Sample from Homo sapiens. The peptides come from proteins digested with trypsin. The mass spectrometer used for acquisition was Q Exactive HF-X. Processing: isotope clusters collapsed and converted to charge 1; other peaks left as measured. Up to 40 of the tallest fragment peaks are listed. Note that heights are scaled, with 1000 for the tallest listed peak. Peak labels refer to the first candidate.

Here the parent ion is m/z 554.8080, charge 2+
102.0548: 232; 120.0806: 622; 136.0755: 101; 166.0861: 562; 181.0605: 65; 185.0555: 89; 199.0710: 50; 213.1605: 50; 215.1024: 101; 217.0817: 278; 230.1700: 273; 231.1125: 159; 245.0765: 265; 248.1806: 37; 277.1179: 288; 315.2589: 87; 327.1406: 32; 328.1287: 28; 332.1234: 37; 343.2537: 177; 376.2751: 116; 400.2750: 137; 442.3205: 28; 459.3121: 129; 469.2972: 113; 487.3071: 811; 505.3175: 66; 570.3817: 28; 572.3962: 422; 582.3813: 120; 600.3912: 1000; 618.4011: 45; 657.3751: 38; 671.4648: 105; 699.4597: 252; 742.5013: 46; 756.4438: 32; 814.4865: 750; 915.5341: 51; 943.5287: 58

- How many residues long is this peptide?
  Its length is 8 residues.

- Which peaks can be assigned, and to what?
  102.0548 (imm(E)), 120.0806 (imm(F)), 166.0861 (y1), 213.1605 (int LV), 215.1024 (int VD), 217.0817 (int DE-CO), 230.1700 (whole tag), 245.0765 (int DE), 277.1179 (y2-H2O), 315.2589 (a1), 343.2537 (b1), 400.2750 (b2), 459.3121 (a3), 469.2972 (b3-H2O), 487.3071 (b3), 572.3962 (a4), 582.3813 (b4-H2O), 600.3912 (b4), 671.4648 (a5), 699.4597 (b5), 814.4865 (b6), 915.5341 (a7), 943.5287 (b7)

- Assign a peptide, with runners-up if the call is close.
  1. [TMT6plex]-LGSLVDEF | 99%

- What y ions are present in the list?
  y1.

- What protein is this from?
  X-ray repair cross-complementing protein 6 (XRCC6, P12956), residues 518 to 525.

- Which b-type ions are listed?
  b1, b2, b3, b4, b5, b6 and b7.

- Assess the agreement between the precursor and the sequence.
  Calculated m/z: 554.8080; error: 0.0 ppm.